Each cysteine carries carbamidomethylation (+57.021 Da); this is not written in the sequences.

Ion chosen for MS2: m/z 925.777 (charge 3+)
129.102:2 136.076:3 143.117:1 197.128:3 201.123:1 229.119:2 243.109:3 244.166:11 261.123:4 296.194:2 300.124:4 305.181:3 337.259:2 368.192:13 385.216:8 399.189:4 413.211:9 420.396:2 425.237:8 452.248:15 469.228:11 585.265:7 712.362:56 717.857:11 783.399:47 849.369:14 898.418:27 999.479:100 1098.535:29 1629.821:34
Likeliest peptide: GLNGAPVVECTYVESTVTDAPYFASK
Confidence: very likely
Other possibilities: nothing close
Modifications: only the fixed ones; Matched intensity: 76%; Backbone bonds with an ion: 8 of 25; Order taken from the database: G1-A5, P6-T11, Y12-V17, P21-Y22, A24-K26
Fragment annotation: 129.102 is y1-H2O, 136.076 is Y immonium, 143.117 is a2, 197.128 is int. PV, 201.123 is int. TV, 229.119 is int. VE, 243.109 is int. NGA, 261.123 is int. PY, 296.194 is int. PVV, 305.181 is y3, 385.216 is a5, 413.211 is b5, 425.237 is int. PVVE, 452.248 is y4, 585.265 is int. PVVEC, 712.362 is y6, 783.399 is y7, 898.418 is y8, 999.479 is y9, 1098.535 is b11

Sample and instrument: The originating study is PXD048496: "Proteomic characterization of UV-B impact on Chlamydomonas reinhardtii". This sample is of Chlamydomonas reinhardtii origin. Sample details: material: cells, membrane-enriched pellet; treatment: UV-B; time: 16 h; medium: High Salt Medium. Digest: trypsin. Spectrometer: Q Exactive HF.